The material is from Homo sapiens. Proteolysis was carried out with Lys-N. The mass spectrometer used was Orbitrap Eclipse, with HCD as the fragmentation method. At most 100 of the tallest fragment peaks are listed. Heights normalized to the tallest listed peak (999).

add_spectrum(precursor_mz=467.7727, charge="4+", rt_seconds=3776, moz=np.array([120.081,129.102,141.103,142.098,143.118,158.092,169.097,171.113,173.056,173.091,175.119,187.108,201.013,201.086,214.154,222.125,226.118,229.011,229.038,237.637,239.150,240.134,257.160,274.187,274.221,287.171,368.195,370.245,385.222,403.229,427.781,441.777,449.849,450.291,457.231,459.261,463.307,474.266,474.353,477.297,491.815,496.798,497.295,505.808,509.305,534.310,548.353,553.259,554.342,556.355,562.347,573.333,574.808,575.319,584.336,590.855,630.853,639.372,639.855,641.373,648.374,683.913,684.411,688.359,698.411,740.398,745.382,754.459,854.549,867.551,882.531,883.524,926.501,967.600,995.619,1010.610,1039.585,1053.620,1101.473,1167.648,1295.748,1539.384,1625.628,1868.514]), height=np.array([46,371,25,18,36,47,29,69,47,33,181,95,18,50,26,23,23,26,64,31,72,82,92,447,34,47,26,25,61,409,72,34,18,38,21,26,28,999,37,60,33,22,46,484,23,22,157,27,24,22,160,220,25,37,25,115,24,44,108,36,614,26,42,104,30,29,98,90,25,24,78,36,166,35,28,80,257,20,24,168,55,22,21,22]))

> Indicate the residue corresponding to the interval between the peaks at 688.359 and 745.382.
Here the gap is 57.023, a match for glycine (G) with its residue mass of 57.021.

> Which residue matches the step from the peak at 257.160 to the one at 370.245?
The spacing comes out at 113.085. That corresponds to leucine or isoleucine (L/I), residue mass 113.084.

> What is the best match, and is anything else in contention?
1) KQISVRGLAGLGDVAEVR (prob. 0.99)

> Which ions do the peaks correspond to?
y1 +R 175.119 | y2 +V 274.187 | y3 +E 403.229 | y4 +A 474.266 | y4++ 237.637 | y5 +V 573.333 | y5++ 287.171 | y6 +D 688.359 | y7 +G 745.382 | b2 +KQ 257.160 | b3 +I 370.245 | b8++ 441.777 | b9++ +A 477.297 | b10 +G 1010.610 | b10++ 505.808 | b11++ +L 562.347 | b12++ +G 590.855 | b13 +D 1295.748 | b13++ 648.374 | y1-NH3 158.092 | y3-H2O 385.222 | b2-H2O 239.150 | b2-NH3 240.134 | b2-H2O++ 120.081 | b10-H2O++ 496.798 | b10-NH3++ 497.295 | b13-H2O++ 639.372 | b13-NH3++ 639.855 | int GL-CO 143.118 | int SV-H2O 169.097 | int GL 171.113 | int GD 173.056 | int AE-CO 173.091 | int SV 187.108 | int AE 201.086

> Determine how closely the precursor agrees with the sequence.
Error -1.2 ppm vs. calculated m/z 467.7733.

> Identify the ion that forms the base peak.
The identity of the m/z 474.266 peak is y4: the last 4 residues (AEVR), charge 1+.